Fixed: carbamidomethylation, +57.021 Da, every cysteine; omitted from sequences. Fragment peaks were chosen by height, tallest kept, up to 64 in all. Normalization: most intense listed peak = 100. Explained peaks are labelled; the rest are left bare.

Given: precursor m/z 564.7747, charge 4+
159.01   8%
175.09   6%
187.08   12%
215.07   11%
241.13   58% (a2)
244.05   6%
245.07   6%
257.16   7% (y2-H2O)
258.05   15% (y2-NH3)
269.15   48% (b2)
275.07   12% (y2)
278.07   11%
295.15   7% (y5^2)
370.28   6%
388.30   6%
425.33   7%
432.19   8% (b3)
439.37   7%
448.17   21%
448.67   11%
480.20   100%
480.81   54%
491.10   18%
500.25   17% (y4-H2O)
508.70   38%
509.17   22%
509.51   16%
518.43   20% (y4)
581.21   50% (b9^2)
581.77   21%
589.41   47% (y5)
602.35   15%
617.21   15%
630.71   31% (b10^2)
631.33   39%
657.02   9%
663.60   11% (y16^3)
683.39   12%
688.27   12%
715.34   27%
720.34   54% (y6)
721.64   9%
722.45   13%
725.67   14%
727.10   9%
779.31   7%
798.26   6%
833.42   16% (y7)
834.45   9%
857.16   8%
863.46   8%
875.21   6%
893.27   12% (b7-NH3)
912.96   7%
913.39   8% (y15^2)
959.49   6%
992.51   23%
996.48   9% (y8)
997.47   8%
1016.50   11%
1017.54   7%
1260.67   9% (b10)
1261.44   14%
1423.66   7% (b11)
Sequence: (+26.02)-LEYNYNSHNVYIMADKQK
Assignment confidence: moderate

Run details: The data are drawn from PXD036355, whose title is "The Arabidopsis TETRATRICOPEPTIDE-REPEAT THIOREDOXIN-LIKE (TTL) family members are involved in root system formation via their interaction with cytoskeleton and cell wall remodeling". Sample species: Arabidopsis thaliana. The proteins were cleaved with trypsin. Mass spectrometer used: Orbitrap Fusion. The fragment scans are low resolution (about ±0.5 m/z).